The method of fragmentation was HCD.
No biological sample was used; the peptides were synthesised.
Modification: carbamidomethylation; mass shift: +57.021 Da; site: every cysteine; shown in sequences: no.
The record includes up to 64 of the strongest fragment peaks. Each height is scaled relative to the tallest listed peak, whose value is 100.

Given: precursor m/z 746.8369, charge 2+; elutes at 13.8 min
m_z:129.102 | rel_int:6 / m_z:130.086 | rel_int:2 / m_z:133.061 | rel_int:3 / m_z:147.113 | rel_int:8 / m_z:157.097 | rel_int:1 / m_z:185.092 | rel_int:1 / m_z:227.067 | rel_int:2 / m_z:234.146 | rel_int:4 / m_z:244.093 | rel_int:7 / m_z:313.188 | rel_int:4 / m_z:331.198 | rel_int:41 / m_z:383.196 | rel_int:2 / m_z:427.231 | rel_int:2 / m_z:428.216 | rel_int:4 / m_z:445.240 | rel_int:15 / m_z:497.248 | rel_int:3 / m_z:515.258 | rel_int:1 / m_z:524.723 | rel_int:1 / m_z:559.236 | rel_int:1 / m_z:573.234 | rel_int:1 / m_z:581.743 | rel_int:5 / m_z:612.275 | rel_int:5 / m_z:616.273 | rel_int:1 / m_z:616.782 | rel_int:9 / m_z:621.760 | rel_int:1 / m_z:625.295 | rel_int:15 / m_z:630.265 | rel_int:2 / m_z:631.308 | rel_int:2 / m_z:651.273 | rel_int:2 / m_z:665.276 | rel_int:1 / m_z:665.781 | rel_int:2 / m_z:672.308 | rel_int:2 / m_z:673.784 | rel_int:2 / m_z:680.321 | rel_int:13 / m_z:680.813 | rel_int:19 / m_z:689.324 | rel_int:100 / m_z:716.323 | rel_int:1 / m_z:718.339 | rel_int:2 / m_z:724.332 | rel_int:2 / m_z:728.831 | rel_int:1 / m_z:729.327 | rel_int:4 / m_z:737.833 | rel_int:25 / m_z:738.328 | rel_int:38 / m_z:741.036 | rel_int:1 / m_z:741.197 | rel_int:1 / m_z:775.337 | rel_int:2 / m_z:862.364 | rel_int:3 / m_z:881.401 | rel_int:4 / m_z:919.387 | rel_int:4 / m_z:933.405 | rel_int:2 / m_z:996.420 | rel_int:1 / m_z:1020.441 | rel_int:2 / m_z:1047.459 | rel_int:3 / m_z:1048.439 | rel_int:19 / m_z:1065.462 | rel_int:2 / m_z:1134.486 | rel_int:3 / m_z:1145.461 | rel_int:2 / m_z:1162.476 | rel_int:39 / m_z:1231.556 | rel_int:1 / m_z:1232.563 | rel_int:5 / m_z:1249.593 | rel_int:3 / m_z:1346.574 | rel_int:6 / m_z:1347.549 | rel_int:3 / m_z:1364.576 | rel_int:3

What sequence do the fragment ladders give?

For precursor m/z 746.8369 and charge 2+: neutral mass 1491.659 Da.

With water plus a proton (19.018) as the starting point, the y ladder from the C-terminus reads:
y1 147.113: +128.095 = K
y2 234.146: +87.033 = S
y3 331.198: +97.052 = P
y4 445.240: +114.042 = N
y(n) 631.308: +186.068 = a gap that fits W, or A + D, or E + G (order open)
y(n) 718.339: +87.031 = S
y(n) 881.401: +163.062 = Y
y(n) 996.420: +115.019 = D
y(n) 1249.593: +253.173 = a gap that fits P + R (order open)
From: last y ion; to: whole peptide (MH+); difference: 243.07 = a gap that fits D + Q, or E + N (order open)

b ions in order from the N-terminus, measured from a proton (1.007):
b2 244.093: +243.086 = a gap that fits D + Q, or E + N, or G + W (order open)
b4 497.248: +253.155 = a gap that fits P + R (order open)
b5 612.275: +115.027 = D
b6 775.337: +163.062 = Y
b7 862.364: +87.027 = S
b8 919.387: +57.023 = G
b9 1048.439: +129.052 = E
b10 1162.476: +114.037 = N
b12 1346.574: +184.098 = a gap that fits P + S (order open)
From the last b ion to the whole peptide (MH+, less water): 128.08 = K

Sequence with mass gaps: (243.086 Da)(253.155 Da)DYSGENPSK.

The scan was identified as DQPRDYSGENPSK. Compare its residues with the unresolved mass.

243.086: DQ, 243.086 by calculation
253.155: PR, 253.154 by calculation
Its calculated mass is 1491.659 Da, and the precursor gives 1491.659.

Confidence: near certain
Peak assignments:
ion	m/z
y(1)	147.11
y(2)	234.15
y(3)	331.20
y(4)	445.24
y(6)	631.31
y(7)	718.34
y(8)	881.40
y(9)	996.42
y(11)	1249.59
y(11) 2+	625.30
y(12) 2+	689.32
b(2)	244.09
b(4)	497.25
b(5)	612.28
b(6)	775.34
b(7)	862.36
b(8)	919.39
b(9)	1048.44
b(9) 2+	524.72
b(10)	1162.48
b(10) 2+	581.74
b(11) 2+	630.27
b(12)	1346.57
b(12) 2+	673.78
y(1)-H2O	129.10
y(1)-NH3	130.09
y(3)-H2O	313.19
y(4)-H2O	427.23
y(4)-NH3	428.22
y(11)-NH3	1232.56
y(11)-NH3 2+	616.78
y(12)-H2O 2+	680.32
y(12)-NH3 2+	680.81
b(2)-NH3	227.07
b(10)-NH3	1145.46
b(10)-NH3 2+	573.23
b(11)-NH3 2+	621.76
b(12)-NH3 2+	665.28
a(9)	1020.44
a(10)	1134.49
prec-H2O 2+	737.83
prec-NH3 2+	738.33
int. PS-CO	157.10
int. PS	185.09
b(12)-NH3 2+ 13C	665.78